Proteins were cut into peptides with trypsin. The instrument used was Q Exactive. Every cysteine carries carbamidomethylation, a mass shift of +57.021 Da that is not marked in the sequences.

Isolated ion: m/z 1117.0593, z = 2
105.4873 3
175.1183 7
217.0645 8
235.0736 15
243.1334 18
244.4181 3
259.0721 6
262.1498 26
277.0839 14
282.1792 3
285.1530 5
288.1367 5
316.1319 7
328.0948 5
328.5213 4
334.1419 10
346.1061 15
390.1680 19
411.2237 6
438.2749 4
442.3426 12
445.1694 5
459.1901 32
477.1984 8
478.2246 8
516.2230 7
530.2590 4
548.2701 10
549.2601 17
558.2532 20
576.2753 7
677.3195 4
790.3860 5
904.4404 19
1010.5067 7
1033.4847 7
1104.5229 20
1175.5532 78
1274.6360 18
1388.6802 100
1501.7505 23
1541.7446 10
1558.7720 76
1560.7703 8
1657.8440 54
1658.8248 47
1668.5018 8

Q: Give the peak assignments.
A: {"175.1183": "y1", "262.1498": "y2", "478.2246": "y4", "549.2601": "y5", "677.3195": "y6", "904.4404": "y8", "1033.4847": "y9", "1104.5229": "y10", "1175.5532": "y11", "1274.6360": "y12", "1388.6802": "y13", "1501.7505": "y14", "1558.7720": "y15", "1657.8440": "y16", "243.1334": "b2", "390.1680": "b3", "477.1984": "b4", "576.2753": "b5", "1541.7446": "y15-NH3", "459.1901": "b4-H2O", "558.2532": "b5-H2O", "548.2701": "a5", "217.0645": "int. M[Oxidation]S-H2O", "235.0736": "int. M[Oxidation]S", "259.0721": "int. EM[Oxidation]-H2O", "277.0839": "int. EM[Oxidation]", "285.1530": "int. GIN", "316.1319": "int. M[Oxidation]SV-H2O", "334.1419": "int. M[Oxidation]SV"}

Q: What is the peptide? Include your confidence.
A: LEM[Oxidation]SVVGINVAAENLQASESR
Certainty: 0.99

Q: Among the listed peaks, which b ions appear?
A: b2, b3, b4 and b5.

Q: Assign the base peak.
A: What appears at m/z 1388.6802 is y13, namely the last 13 residues (NVAAENLQASESR), charge 1+.

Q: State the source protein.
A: Flagellin (HMPREF9195_01236, A0AA87NQR5, Treponema medium), residues 224 to 244.

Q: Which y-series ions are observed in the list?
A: y1, y2, y4, y5, y6, y8, y9, y10, y11, y12, y13, y14, y15 and y16.